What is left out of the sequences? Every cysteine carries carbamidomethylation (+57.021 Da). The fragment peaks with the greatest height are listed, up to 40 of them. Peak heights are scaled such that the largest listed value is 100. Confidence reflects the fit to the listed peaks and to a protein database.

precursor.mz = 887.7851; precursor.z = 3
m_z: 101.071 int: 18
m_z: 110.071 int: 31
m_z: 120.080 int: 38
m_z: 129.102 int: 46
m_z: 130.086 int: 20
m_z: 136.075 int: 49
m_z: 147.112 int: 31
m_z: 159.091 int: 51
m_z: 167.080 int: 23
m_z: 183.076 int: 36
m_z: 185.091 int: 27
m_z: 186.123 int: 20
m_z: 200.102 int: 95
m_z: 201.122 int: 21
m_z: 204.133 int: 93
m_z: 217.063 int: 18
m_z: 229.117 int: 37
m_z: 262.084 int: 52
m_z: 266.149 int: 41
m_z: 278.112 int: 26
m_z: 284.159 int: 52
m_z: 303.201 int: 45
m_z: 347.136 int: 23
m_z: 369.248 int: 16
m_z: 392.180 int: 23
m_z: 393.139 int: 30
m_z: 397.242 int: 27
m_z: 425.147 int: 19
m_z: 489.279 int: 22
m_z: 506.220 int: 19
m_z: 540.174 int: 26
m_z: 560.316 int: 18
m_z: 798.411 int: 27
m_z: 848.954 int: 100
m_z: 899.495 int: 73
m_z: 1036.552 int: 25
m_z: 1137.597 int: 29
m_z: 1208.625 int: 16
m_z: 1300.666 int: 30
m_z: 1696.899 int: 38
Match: AQM(+15.99)NYDLIPSVIYTHPEIAWVGK
Conf.: firm
Modifications: oxidation on M3
Calculated mass: 2660.3309 Da
Mass error: +1.0 ppm
Backbone bonds with an ion: 12 of 22
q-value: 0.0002
Observed mass: 2660.333 Da
Order not fixed by the main ion series: A1-Q2, N4-I8, P9-I12, P16-I18
Ion assignments: 101.07 imm. Q, 110.07 imm. H, 129.10 y1-H2O, 130.09 y1-NH3, 136.08 imm. Y, 147.11 y1, 159.09 imm. W, 167.08 internal PS-H2O, 183.08 b2-NH3, 185.09 internal PS, 186.12 y2-H2O, 200.10 b2, 201.12 internal DL-CO, 204.13 y2, 229.12 internal DL, 262.08 internal M(+15.99)N, 266.15 internal PSV-H2O, 278.11 internal NY, 284.16 internal PSV, 303.20 y3, 347.14 b3, 392.18 internal YDL, 393.14 internal NYD, 397.24 internal IPSV, 425.15 internal M(+15.99)NY, 489.28 y4, 506.22 internal NYDL, 540.17 internal M(+15.99)NYD, 560.32 y5, 848.95 y15^2, 899.50 y8, 1036.55 y9, 1137.60 y10, 1300.67 y11, 1696.90 y15

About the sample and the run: The proteins underwent trypsin digestion. The fragmentation method was HCD, and the measurements were made on Q Exactive HF.